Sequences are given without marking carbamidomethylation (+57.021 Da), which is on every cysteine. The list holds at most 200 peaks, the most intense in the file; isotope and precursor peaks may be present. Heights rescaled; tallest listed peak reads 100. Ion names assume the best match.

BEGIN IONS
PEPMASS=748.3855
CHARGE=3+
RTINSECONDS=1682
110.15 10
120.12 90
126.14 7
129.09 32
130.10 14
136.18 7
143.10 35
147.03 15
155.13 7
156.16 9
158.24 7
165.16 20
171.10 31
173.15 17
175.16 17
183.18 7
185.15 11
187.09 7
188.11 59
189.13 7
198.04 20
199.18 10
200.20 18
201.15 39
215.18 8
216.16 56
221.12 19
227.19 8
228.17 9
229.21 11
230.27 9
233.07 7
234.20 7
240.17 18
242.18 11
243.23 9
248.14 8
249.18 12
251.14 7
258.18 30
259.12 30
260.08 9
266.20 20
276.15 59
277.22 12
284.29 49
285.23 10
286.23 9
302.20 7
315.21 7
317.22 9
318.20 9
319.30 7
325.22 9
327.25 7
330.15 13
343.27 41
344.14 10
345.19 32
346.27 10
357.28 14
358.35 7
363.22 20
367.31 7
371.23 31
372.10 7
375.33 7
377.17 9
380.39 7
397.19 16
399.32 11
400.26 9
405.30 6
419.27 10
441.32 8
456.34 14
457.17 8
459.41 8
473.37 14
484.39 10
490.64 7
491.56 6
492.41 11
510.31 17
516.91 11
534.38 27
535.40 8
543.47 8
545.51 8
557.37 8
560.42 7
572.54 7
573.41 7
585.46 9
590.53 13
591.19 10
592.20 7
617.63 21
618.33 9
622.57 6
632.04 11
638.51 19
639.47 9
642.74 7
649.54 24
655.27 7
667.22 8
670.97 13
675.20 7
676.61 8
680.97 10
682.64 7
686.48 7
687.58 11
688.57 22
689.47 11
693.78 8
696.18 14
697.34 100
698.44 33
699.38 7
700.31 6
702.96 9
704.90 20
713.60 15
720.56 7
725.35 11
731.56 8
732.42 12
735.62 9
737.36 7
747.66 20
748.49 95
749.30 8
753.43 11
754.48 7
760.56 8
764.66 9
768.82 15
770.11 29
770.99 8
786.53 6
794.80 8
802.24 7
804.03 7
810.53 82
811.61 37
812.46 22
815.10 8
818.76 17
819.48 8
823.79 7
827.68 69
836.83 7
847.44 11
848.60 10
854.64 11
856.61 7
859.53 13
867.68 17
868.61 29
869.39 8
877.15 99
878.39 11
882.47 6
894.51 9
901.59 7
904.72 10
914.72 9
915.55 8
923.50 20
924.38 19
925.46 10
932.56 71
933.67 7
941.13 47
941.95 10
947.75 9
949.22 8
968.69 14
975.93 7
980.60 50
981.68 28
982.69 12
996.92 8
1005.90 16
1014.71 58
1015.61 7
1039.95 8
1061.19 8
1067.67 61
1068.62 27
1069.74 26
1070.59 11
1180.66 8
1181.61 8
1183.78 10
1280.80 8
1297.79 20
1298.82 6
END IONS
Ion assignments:
147.03	y1
284.29	y2
397.19	y3
510.31	y4
753.43	y6
854.64	y7
968.69	y8
1183.78	y10
1297.79	y11
649.54	y11 2+
713.60	y12 2+
770.11	y13 2+
827.68	y14 2+
877.15	y15 2+
941.13	y16 2+
1014.71	y17 2+
216.16	b2
363.22	b3
867.68	b15 2+
980.60	b17 2+
129.09	y1-H2O
198.04	b2-H2O
345.19	b3-H2O
188.11	a2
638.51	y5 or b11 2+
110.15	imm. H
120.12	imm. F
1298.82	y11 isotope
Ranking: {"NTFQVDLQNNTNTDKLIHK": "99%"}
PTMs: none
Calculated mass: 2242.1342 Da
Error: +0.2 ppm
Explained intensity: 28%
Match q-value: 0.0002
Measured neutral mass: 2242.135 Da
Order not fixed by the main ion series: N1-T2, N10-T11, D14-K15

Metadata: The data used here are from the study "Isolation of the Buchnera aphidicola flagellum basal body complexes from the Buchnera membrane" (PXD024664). Source species: Buchnera aphidicola str. APS (Acyrthosiphon pisum). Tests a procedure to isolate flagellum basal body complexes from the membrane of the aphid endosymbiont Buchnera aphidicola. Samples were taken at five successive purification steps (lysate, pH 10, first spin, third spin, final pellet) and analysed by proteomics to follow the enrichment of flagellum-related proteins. Digested with trypsin. Instrument used: Orbitrap Fusion. Fragment m/z values are accurate only to about 0.5.